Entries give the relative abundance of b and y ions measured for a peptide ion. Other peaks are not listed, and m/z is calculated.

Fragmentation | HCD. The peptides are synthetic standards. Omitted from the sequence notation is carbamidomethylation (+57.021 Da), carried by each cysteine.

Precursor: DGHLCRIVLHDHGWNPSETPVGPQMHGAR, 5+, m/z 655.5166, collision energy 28
175.12: 19 y1
212.10: 6 b4^2+
286.14: 14 y5^2+
303.18: 27 y3
310.11: 14 b3
350.52: 18 y10^3+
384.20: 5 y11^3+
398.70: 29 y7^2+
423.20: 6 b4
426.71: 11 b7^2+
427.21: 65 y8^2+
427.21: 65 y12^3+
440.24: 31 y4
476.25: 19 b8^2+
476.74: 29 y9^2+
485.24: 9 b12^3+
488.57: 8 y14^3+
504.25: 11 b13^3+
525.27: 100 y10^2+
566.28: 13 b14^3+
571.28: 23 y5
575.79: 34 y11^2+
601.32: 10 b10^2+
604.29: 77 b15^3+
636.64: 10 b16^3+
640.31: 10 y12^2+
658.83: 12 b11^2+
665.65: 10 b17^3+
683.83: 11 y13^2+
699.34: 15 y6
708.67: 6 b18^3+
727.36: 18 b12^2+
732.36: 25 y14^2+
737.34: 9 y20^3+
742.35: 7 b19^3+
755.87: 19 b13^2+
796.39: 44 y7
848.91: 16 b14^2+
852.41: 10 b7
853.41: 80 y8
905.93: 79 b15^2+
951.48: 7 b8
952.48: 17 y9
1049.53: 30 y10
1062.49: 7 b18^2+
1105.50: 7 y20^2+
1316.65: 10 b11

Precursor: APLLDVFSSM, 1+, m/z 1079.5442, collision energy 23
282.18: 4 b3
324.12: 1 y3
395.27: 8 b4
471.19: 5 y4
510.29: 36 b5
570.26: 2 y5
609.36: 100 b6
685.29: 7 y6
756.43: 89 b7
798.37: 15 y7
843.46: 54 b8
911.45: 4 y8
930.49: 37 b9
1008.51: 5 y9

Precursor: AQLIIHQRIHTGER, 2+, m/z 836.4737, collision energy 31
175.12: 100 y1
200.10: 57 b2
313.19: 99 b3
426.27: 41 b4
462.23: 25 y4
539.36: 13 b5
599.29: 25 y5
623.84: 14 y10^2+
676.41: 16 b6
712.37: 29 y6
736.93: 11 y12^2+
749.42: 15 b13^2+
800.96: 9 y13^2+
868.47: 7 y7
960.57: 11 b8
996.53: 10 y8
1210.72: 13 b10
1497.83: 48 b13